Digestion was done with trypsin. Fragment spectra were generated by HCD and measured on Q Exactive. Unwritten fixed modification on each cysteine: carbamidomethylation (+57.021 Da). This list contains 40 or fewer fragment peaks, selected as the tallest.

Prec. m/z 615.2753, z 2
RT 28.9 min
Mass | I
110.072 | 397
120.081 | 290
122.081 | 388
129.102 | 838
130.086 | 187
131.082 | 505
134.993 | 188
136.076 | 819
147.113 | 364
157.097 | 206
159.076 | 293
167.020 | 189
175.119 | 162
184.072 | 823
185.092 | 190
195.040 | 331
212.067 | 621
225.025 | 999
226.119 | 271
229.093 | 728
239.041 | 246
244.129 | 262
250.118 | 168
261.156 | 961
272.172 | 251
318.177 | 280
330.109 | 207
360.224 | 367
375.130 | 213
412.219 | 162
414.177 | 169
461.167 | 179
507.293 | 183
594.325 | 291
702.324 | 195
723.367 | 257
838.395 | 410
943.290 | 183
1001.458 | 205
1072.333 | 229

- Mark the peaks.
  120.081 immonium F; 129.102 y1-H2O; 130.086 y1-NH3; 136.076 immonium Y; 147.113 y1; 212.067 b2-NH3; 229.093 b2; 244.129 y2-NH3; 261.156 y2; 360.224 y3; 375.130 b3-NH3; 507.293 y4; 594.325 y5; 723.367 y6; 838.395 y7; 1001.458 y8

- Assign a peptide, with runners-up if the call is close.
  NNYDESFVNK (99%)

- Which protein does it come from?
  EF-hand domain-containing protein (A0A1I8HJC6), residues 31 to 40; the same sequence is also encoded elsewhere (other genes: 1).

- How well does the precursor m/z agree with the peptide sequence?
  The m/z calculates to 615.2753, so the error is 0.0 ppm.

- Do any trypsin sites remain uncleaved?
  No missed sites.

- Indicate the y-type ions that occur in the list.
  y1, y2, y3, y4, y5, y6, y7 and y8.